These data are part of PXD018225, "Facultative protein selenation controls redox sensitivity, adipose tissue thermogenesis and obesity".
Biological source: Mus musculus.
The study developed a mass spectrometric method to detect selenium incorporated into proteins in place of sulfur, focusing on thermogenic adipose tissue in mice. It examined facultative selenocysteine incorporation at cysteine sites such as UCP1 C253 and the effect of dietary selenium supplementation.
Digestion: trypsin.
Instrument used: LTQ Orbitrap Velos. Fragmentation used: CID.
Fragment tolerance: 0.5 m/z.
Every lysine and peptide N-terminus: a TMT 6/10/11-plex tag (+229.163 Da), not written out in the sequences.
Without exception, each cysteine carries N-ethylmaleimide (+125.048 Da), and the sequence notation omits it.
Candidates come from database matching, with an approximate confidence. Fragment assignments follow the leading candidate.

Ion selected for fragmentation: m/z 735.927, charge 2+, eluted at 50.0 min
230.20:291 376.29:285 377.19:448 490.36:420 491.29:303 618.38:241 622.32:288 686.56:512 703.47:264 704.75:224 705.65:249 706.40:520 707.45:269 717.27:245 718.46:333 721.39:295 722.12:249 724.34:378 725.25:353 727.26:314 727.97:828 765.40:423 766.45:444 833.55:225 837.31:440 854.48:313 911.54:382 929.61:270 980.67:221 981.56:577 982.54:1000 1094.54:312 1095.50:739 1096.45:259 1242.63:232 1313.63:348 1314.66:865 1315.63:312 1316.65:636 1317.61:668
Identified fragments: 376.29 -> y1 | 618.38 -> y3 | 765.40 -> y4 | 981.56 -> y6 | 1094.54 -> y7 | 377.19 -> b1 | 706.40 -> b4 | 1095.50 -> b7 | 490.36 -> y2 or b2 | 727.26 -> prec-H2O^2 | 707.45 -> b4+i | 1096.45 -> b7+i
Top hit: FLSEFQNK [99%]
Molecular formula: C63[13C]8H109N13[15N]2O18
Matched intensity: 30%
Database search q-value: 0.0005
Source protein: Serine protease HTRA3 (Htra3, Q9D236)
Species: Mus musculus
Neutral mass: 1469.839 Da